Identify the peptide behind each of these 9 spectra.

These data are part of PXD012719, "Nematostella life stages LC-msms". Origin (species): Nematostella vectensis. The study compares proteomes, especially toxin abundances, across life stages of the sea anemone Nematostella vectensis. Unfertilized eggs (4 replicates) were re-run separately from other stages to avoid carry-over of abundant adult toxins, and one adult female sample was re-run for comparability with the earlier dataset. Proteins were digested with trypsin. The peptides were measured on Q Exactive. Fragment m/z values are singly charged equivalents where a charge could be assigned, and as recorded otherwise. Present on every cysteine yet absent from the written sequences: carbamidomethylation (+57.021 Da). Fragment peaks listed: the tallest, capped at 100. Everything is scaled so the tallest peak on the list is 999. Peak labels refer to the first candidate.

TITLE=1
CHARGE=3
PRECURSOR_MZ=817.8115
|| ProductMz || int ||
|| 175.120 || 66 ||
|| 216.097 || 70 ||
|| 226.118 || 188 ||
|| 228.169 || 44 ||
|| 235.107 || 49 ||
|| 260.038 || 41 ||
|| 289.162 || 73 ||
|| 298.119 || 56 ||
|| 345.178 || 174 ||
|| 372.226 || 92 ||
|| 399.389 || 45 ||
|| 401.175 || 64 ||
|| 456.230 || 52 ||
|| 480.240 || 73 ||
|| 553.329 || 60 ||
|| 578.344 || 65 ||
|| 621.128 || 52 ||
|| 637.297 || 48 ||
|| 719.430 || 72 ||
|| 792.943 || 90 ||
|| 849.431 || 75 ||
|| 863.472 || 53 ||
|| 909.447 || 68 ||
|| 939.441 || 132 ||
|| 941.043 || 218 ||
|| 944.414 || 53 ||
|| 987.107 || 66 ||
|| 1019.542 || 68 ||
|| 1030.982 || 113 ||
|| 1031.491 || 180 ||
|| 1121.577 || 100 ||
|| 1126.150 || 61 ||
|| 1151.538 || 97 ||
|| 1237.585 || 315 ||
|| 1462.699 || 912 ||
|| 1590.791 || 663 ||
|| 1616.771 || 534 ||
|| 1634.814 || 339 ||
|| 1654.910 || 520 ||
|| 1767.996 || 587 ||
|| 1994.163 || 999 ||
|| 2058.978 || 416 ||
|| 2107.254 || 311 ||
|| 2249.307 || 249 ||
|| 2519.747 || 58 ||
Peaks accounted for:
175.120 → y1+
553.329 → y5+
578.344 → y10++
1654.910 → y15+
1767.996 → y16+
941.043 → y17++
1994.163 → y18+
2107.254 → y19+
2249.307 → y21+
345.178 → b4+
Assignment: TTAAILLLAELADRPVHIAHVAR
P(correct): 0.90
Next best: none found
Calculated mass: 2450.4122 Da | Stretches of unproven order: A9-D13, R14-I18, A19-A22

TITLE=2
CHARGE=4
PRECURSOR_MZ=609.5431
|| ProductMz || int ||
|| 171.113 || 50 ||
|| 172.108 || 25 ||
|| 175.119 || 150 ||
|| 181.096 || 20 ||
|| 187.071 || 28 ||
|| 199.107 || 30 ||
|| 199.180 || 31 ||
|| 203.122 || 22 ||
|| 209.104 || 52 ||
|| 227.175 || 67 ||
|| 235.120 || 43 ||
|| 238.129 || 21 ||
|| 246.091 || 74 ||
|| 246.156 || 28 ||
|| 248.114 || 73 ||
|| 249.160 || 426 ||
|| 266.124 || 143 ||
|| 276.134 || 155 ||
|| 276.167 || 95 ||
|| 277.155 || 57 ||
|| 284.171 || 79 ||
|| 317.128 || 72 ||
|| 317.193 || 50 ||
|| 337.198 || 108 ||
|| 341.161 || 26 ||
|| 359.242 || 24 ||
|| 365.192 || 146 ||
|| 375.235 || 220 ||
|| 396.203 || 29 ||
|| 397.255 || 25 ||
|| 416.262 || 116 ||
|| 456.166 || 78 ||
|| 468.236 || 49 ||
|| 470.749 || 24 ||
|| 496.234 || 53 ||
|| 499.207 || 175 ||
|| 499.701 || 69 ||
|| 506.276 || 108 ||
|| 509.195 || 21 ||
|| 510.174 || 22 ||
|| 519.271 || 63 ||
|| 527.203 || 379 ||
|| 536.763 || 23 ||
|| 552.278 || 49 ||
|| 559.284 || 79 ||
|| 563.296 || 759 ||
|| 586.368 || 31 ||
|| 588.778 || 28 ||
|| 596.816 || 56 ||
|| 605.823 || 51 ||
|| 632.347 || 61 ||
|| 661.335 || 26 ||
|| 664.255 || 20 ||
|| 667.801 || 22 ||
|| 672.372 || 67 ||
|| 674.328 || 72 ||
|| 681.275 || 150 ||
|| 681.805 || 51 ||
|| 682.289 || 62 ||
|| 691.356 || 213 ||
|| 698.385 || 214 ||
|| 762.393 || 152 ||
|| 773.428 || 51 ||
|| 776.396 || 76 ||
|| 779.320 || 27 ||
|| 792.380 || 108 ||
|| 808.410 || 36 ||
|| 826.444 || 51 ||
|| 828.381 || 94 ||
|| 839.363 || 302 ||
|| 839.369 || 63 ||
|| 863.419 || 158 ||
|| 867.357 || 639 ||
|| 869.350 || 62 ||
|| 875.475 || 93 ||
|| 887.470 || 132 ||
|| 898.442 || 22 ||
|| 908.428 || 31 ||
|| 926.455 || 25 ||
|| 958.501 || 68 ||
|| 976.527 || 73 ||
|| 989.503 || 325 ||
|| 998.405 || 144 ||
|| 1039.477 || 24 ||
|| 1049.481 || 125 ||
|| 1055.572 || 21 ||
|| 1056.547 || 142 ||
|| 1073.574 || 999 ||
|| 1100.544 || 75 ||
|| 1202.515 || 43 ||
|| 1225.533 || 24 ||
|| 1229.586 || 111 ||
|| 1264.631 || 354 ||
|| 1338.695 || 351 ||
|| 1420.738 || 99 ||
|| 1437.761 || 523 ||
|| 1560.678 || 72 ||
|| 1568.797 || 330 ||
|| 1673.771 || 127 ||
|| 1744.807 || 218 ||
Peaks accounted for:
175.119 → y1+
276.167 → y2+
375.235 → y3+
506.276 → y4+
563.296 → y5+
691.356 → y6+
762.393 → y7+
875.475 → y8+
976.527 → y9+
1073.574 → y10+
605.823 → y11++
1338.695 → y13+
1437.761 → y14+
1568.797 → y15+
456.166 → b4+
527.203 → b5+
681.275 → b7+
867.357 → b8+
998.405 → b9+
499.701 → b9++
1225.533 → b12+
1560.678 → b15+
1673.771 → b16+
1744.807 → b17+
674.328 → y6-NH3+
1055.572 → y10-H2O+
1056.547 → y10-NH3+
596.816 → y11-H2O++
661.335 → y13-NH3++
1420.738 → y14-NH3+
776.396 → y15-NH3++
1100.544 → y21-H2O++
509.195 → b5-H2O+
828.381 → b16-H2O++
499.207 → a5+
839.363 → a8+
171.113 → PT-CO internal
181.096 → PT-H2O internal
199.107 → PT internal
209.104 → HA internal
235.120 → HP internal
266.124 → GAH internal
317.128 → QGM internal
341.161 → PGW internal
365.192 → VGAH internal
Assignment: CGTHAPGWMVGAHPTLAQGMVTR
P(correct): 0.99
Next best: none found
Calculated mass: 2434.1457 Da | Stretches of unproven order: C1-H4, P6-G7, G11-A12

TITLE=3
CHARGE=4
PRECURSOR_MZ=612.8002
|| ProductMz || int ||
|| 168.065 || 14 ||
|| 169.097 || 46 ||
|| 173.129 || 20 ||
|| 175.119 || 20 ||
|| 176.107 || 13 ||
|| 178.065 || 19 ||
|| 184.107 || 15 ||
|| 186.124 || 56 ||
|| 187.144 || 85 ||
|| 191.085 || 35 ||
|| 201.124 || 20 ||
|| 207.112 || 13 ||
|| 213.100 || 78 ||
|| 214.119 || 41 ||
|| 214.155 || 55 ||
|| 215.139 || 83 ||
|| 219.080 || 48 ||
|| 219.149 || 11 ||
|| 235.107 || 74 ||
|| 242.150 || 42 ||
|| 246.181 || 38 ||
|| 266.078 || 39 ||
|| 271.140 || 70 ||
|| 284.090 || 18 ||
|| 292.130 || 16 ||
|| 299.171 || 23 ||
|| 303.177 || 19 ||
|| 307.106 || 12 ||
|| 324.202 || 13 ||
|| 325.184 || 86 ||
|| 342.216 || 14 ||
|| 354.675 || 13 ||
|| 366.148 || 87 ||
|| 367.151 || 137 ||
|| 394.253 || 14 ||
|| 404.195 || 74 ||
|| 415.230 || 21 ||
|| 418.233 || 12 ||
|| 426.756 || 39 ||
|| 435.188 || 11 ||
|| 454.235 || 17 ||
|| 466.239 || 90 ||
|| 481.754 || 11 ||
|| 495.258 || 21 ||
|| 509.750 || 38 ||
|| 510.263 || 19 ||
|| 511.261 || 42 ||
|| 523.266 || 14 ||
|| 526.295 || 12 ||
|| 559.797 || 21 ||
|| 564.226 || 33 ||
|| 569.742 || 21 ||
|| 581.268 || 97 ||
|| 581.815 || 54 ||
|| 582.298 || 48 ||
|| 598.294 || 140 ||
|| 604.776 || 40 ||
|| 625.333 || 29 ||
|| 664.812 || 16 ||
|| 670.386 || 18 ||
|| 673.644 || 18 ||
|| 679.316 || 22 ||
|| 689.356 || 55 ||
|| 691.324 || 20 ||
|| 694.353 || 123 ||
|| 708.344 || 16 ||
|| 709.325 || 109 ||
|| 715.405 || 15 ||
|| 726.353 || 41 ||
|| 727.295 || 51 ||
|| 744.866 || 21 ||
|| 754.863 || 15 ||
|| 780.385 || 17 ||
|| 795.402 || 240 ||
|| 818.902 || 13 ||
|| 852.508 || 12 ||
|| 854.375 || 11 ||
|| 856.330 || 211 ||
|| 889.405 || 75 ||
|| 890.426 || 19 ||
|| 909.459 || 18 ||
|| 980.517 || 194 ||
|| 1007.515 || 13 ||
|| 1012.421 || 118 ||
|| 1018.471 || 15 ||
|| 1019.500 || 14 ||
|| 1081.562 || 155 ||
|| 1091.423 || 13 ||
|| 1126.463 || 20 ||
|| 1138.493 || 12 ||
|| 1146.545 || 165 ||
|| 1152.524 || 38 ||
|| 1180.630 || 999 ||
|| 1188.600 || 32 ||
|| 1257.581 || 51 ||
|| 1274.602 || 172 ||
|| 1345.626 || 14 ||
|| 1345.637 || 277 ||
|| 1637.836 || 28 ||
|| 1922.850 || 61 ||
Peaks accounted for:
213.100 → y2+
454.235 → y4+
511.261 → y5+
598.294 → y6+
726.353 → y7+
889.405 → y8+
215.139 → b2+
744.866 → b13++
780.385 → b14++
708.344 → b19+++
581.268 → y6-NH3+
709.325 → y7-NH3+
354.675 → y7-H2O++
187.144 → a2+
Assignment: LTPEKKEEGGYQQAYQSGQLHG
P(correct): 0.90
Next best: none found
Calculated mass: 2447.1717 Da | Stretches of unproven order: L1-T2, P3-Q13, H21-G22

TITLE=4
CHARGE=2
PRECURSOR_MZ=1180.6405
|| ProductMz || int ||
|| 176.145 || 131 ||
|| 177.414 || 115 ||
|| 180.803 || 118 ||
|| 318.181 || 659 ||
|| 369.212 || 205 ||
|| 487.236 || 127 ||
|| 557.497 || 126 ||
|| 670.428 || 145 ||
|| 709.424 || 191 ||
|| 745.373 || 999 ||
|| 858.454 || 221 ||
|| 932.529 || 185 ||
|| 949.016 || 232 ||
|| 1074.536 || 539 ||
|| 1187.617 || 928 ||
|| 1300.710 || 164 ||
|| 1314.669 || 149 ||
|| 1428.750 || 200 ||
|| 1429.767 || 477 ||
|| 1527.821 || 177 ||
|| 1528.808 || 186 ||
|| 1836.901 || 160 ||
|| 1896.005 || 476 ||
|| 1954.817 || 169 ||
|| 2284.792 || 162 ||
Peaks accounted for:
745.373 → y7+
858.454 → y8+
1074.536 → y10+
1187.617 → y11+
1300.710 → y12+
1428.750 → y13+
1527.821 → y14+
1896.005 → y18+
318.181 → b3+
932.529 → b9+
369.212 → PSAL internal
Assignment: FGIFPSALVQILTDLPAEEATK
P(correct): 0.90
Next best: none found
Calculated mass: 2359.2675 Da | Stretches of unproven order: F1-I3, P5-L8, T13-D14, P16-K22

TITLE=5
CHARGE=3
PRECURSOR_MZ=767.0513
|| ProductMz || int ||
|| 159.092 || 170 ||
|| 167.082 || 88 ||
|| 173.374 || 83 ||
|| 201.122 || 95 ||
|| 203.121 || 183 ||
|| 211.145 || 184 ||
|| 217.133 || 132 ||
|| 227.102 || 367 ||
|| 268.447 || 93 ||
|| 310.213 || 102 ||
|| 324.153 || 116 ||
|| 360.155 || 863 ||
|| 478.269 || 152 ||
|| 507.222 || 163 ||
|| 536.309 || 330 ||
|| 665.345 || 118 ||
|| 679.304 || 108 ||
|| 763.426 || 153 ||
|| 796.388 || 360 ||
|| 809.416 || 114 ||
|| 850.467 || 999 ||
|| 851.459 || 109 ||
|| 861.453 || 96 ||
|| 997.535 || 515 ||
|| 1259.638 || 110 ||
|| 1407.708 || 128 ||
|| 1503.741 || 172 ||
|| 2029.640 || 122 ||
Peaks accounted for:
763.426 → y7+
850.467 → y8+
997.535 → y9+
1259.638 → y11+
1503.741 → y13+
796.388 → b7+
679.304 → b6-H2O+
310.213 → PLV internal
324.153 → PEP internal
360.155 → PFD internal
507.222 → PFDF internal
536.309 → PEPLV internal
Assignment: EMPEPLVPFDFFSGFVEAIK
P(correct): 0.90
Next best: none found
Calculated mass: 2298.1282 Da | Stretches of unproven order: E1-V7, P8-F9, D10-F11, G14-K20

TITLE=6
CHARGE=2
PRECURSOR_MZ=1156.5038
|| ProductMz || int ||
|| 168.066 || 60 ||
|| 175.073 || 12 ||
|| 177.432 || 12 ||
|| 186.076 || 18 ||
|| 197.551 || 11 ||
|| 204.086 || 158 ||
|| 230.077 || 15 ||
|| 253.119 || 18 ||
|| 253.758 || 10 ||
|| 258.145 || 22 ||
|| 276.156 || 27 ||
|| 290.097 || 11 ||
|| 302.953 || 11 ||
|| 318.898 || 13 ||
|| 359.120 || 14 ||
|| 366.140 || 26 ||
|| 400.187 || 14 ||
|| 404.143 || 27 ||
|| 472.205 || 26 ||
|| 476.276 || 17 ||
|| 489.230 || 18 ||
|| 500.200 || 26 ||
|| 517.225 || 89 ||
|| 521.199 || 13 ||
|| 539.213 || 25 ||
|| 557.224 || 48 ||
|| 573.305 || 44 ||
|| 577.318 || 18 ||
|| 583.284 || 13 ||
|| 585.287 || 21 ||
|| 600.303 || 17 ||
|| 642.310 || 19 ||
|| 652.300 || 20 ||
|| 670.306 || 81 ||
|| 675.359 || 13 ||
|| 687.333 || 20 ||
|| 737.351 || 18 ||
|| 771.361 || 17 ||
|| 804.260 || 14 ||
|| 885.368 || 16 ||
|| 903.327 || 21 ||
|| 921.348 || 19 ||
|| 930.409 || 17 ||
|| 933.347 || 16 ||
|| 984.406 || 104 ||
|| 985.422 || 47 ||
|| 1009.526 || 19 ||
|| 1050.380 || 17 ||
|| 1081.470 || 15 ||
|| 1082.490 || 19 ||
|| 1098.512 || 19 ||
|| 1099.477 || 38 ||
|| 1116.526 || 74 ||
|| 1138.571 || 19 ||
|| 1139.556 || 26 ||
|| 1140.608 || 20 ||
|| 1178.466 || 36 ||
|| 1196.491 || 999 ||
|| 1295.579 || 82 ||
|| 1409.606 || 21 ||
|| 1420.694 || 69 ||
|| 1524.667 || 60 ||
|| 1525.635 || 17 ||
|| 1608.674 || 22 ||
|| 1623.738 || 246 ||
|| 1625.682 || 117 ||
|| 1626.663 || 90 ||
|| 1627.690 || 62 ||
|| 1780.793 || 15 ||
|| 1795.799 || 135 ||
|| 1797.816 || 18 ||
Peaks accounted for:
276.156 → y2+
476.276 → y4+
577.318 → y5+
737.351 → y6+
984.406 → y8+
1196.491 → y10+
1295.579 → y11+
1409.606 → y12+
1625.682 → y14+
1795.799 → y16+
175.073 → b2+
290.097 → b3+
404.143 → b4+
517.225 → b5+
687.333 → b7+
1116.526 → b11+
258.145 → y2-H2O+
1178.466 → y10-H2O+
1608.674 → y14-NH3+
500.200 → b5-NH3+
557.224 → b6-NH3+
670.306 → b7-NH3+
771.361 → b8-NH3+
1098.512 → b11-H2O+
1099.477 → b11-NH3+
489.230 → a5+
230.077 → DN internal
400.187 → DNLG internal
Assignment: SSDNLGLTDNVPDSCCTTVEK
P(correct): 0.99
Next best: none found
Calculated mass: 2310.9944 Da | Stretches of unproven order: G6-L7, T8-D9, P12-D13, S14-C15, T18-V19, E20-K21

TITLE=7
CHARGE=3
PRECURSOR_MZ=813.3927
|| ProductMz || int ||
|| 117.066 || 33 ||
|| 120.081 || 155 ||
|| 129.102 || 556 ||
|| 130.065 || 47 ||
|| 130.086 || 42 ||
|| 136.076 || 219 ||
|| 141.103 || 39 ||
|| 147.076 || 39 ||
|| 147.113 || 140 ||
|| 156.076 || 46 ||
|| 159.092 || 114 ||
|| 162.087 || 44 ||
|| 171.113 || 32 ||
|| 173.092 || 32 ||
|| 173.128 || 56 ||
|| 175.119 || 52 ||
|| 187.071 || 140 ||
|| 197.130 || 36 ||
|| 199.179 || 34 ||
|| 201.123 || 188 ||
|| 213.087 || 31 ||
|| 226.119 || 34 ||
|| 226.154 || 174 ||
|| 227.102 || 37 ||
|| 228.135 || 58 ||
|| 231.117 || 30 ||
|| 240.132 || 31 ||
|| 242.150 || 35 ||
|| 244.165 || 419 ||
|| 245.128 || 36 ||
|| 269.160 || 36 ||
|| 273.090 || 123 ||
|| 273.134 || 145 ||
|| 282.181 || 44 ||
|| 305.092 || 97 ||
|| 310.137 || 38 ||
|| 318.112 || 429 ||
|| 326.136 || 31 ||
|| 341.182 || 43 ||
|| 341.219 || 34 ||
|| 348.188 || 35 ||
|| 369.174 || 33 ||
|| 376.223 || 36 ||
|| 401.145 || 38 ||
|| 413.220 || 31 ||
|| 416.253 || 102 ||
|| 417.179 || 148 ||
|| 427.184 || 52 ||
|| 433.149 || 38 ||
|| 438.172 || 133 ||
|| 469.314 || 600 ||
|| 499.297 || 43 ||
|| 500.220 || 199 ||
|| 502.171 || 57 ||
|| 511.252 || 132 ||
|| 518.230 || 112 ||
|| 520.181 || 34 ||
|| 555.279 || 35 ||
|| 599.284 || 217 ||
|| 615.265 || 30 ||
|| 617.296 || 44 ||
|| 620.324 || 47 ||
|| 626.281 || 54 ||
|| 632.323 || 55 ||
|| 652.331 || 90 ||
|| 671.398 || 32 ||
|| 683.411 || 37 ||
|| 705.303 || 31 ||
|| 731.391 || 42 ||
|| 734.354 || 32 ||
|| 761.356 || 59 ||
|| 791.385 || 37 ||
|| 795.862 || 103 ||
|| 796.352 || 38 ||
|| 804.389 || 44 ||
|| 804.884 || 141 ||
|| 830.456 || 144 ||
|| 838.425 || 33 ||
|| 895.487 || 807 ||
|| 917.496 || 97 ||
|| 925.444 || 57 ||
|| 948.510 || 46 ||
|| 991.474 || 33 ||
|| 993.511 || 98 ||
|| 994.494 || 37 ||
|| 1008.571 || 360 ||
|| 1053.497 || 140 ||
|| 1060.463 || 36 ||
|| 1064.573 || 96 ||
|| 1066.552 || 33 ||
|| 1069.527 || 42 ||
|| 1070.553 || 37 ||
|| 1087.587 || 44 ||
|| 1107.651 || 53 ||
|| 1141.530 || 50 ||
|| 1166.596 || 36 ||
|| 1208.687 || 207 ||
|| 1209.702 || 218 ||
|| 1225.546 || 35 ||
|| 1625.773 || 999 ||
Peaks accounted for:
147.113 → y1+
244.165 → y2+
416.253 → y4+
632.323 → y6+
731.391 → y7+
830.456 → y8+
917.496 → y9+
1087.587 → y11+
1069.527 → y19++
1060.463 → b8+
761.356 → b12++
129.102 → y1-H2O+
130.086 → y1-NH3+
226.154 → y2-H2O+
1070.553 → y11-NH3+
795.862 → b13-H2O++
796.352 → b13-NH3++
1053.497 → b18-H2O++
273.134 → a2+
136.076 → immonium Y
159.092 → immonium W
Assignment: NWEDLHHQYQGLSVVTDTAPK
P(correct): 0.99
Next best: none found
Calculated mass: 2437.1662 Da | Stretches of unproven order: N1-W2, E3-Q8, Y9-Q10, G11-L12, T16-D17, T18-A19

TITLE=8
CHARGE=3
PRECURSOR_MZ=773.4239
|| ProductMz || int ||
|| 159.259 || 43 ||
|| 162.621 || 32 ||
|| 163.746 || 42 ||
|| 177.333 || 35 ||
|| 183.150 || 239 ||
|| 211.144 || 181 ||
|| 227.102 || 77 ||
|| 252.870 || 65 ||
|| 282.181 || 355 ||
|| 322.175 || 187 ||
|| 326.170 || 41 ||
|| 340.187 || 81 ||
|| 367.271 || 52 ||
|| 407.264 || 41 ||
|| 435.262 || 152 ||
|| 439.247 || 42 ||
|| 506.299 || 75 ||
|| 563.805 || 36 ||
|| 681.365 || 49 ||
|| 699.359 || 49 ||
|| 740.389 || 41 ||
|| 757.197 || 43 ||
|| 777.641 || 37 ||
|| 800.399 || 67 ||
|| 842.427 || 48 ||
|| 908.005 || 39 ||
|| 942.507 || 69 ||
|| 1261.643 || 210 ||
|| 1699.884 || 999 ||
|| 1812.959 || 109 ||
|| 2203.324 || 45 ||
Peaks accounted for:
699.359 → y6+
800.399 → y7+
1261.643 → y11+
1699.884 → y15+
1812.959 → y16+
942.507 → y17++
322.175 → b3+
435.262 → b4+
506.299 → b5+
407.264 → a4+
183.150 → IP-CO internal
211.144 → IP internal
227.102 → PE internal
282.181 → PLA internal
340.187 → LPE internal
Assignment: (-17.03)-QIPLALPELVSNFITHNLGMK
P(correct): 0.90
Next best: none found
Calculated mass: 2317.2504 Da | Stretches of unproven order: Q1-P3, P7-V10, S11-I14, H16-K21

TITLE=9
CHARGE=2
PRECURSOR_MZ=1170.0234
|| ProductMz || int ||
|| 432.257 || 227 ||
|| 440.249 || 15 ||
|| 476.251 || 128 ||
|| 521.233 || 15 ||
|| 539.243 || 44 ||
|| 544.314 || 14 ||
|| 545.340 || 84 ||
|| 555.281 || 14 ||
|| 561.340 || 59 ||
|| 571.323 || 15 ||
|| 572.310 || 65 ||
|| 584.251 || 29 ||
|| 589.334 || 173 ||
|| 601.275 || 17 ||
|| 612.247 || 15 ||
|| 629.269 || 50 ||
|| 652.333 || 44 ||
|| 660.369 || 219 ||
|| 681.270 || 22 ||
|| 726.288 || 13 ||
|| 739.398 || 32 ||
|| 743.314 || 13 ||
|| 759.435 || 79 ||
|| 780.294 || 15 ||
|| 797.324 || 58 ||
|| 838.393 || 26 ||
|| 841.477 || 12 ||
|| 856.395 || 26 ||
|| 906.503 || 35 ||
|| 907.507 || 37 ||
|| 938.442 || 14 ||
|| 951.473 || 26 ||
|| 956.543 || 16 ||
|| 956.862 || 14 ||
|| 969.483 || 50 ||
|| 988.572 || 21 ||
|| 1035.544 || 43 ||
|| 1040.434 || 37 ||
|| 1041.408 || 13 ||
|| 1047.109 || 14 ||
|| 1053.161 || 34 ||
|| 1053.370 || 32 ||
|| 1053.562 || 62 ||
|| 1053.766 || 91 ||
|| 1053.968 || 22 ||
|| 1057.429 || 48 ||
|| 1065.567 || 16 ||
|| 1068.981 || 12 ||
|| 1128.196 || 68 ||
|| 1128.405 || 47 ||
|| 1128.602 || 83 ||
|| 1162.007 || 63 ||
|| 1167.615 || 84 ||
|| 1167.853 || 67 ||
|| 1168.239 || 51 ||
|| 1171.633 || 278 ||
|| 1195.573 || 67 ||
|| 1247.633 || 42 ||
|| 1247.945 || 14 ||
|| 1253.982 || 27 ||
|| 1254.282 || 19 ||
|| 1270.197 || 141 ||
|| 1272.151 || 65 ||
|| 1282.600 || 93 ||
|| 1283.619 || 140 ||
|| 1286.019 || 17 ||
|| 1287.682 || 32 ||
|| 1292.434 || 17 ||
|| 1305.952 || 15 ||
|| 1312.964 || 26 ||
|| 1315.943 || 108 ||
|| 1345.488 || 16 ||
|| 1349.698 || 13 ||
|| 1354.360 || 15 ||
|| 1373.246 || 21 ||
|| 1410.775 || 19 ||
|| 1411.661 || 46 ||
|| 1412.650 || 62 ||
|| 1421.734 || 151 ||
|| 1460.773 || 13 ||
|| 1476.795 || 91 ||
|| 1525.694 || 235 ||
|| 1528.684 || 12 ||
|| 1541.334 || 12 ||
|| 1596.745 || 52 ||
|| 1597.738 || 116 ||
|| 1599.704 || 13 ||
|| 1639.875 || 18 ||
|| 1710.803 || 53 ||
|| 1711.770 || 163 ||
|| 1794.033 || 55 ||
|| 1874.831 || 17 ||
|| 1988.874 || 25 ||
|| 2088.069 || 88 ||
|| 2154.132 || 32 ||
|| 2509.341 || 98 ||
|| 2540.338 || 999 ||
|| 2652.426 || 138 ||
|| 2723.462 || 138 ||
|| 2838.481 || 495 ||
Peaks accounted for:
432.257 → y4+
545.340 → y5+
660.369 → y6+
759.435 → y7+
906.503 → y8+
1035.544 → y9+
1195.573 → y10+
1282.600 → y11+
1411.661 → y12+
1525.694 → y13+
1596.745 → y14+
629.269 → b5+
743.314 → b6+
1057.429 → b9+
612.247 → b5-NH3+
726.288 → b6-NH3+
797.324 → b7-NH3+
601.275 → a5+
907.507 → y8+ M+1
Assignment: GFFNYNANESCEFVDILSGR
P(correct): 0.99
Next best: none found
Calculated mass: 2338.0324 Da | Stretches of unproven order: G1-Y5, L17-R20